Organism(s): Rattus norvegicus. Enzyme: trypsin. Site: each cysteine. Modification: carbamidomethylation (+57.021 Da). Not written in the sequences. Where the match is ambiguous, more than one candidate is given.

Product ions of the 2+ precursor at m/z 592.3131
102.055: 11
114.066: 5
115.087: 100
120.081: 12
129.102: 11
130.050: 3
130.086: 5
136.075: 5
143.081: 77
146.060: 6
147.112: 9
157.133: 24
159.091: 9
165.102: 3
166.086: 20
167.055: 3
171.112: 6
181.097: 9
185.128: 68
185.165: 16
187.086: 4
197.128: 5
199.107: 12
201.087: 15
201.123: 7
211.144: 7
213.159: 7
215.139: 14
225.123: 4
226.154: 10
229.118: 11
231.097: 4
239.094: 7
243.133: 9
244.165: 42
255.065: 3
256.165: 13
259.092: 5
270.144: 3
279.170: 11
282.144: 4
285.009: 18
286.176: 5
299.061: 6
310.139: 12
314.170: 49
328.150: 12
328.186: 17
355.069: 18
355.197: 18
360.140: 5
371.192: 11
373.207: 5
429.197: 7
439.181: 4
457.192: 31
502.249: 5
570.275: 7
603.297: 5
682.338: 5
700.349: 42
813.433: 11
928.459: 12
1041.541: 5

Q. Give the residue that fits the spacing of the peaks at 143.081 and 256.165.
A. The interval measures 113.084 and matches leucine or isoleucine (L/I), residue mass 113.084.

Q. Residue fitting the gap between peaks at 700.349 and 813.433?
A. The spacing comes out at 113.084. That corresponds to leucine or isoleucine (L/I), residue mass 113.084.

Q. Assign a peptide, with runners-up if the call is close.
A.
1) [Carbamyl]-VIDLPTEEPK: 0.90

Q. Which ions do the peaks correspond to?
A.
m/z 147.112: y1
m/z 244.165: y2
m/z 373.207: y3
m/z 502.249: y4
m/z 603.297: y5
m/z 700.349: y6
m/z 813.433: y7
m/z 928.459: y8
m/z 1041.541: y9
m/z 143.081: b1
m/z 256.165: b2
m/z 371.192: b3
m/z 129.102: y1-H2O
m/z 130.086: y1-NH3
m/z 226.154: y2-H2O
m/z 355.197: y3-H2O
m/z 682.338: y6-H2O
m/z 115.087: a1
m/z 171.112: int. PT-CO
m/z 181.097: int. PT-H2O
m/z 199.107: int. PT
m/z 201.123: int. ID-CO
m/z 211.144: int. LP
m/z 229.118: int. ID
m/z 231.097: int. TE
m/z 259.092: int. EE
m/z 310.139: int. PTE-H2O
m/z 328.150: int. PTE
m/z 360.140: int. TEE
m/z 457.192: int. PTEE
m/z 102.055: immonium E

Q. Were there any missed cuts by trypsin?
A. Missed sites: 0.

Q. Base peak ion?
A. The annotation at m/z 115.087 is a1, which stands for the first residue (V), charge 1+, minus CO.